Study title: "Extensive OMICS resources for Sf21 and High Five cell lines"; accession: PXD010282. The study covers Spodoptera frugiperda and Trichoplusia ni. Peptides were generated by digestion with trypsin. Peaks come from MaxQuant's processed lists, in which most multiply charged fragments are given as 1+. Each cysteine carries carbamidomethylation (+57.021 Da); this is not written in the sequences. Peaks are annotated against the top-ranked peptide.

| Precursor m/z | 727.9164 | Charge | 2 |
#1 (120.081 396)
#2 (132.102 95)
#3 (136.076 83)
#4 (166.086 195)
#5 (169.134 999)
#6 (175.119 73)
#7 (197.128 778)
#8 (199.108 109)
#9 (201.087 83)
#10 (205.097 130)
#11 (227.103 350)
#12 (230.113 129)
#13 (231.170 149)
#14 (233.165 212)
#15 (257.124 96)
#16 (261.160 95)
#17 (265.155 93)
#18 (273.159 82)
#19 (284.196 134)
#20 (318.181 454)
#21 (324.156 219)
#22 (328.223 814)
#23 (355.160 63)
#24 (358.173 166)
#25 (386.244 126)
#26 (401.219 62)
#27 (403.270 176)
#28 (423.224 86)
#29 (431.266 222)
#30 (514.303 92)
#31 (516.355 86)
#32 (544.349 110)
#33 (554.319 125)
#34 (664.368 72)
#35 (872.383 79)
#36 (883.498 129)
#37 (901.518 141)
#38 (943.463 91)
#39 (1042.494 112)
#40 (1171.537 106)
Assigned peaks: y1+ +L at 132.10 | y2+ +V at 231.17 | y3+ +P at 328.22 | y5+ +PE at 554.32 | b2+ +FG at 205.10 | b3+ +L at 318.18 | b4+ +L at 431.27 | b5+ +L at 544.35 | b8+ +TQQ at 901.52 | y6-H2O+ at 664.37 | b8-H2O+ at 883.50 | a4+ at 403.27 | a5+ at 516.36 | internal-GLL at 284.20 | internal-PEP at 324.16 | internal-QPE at 355.16 | internal-TQQ at 358.17 | internal-PEPV at 423.22 | imm F at 120.08
Likeliest peptide: FGLLLTQQPEPVL, probability 0.99
PTMs: none
Chemical formula: C69H111N15O19
Mass error: +0.1 ppm
Order not shown by the fragments: F1-G2, T6-Q8, P9-E10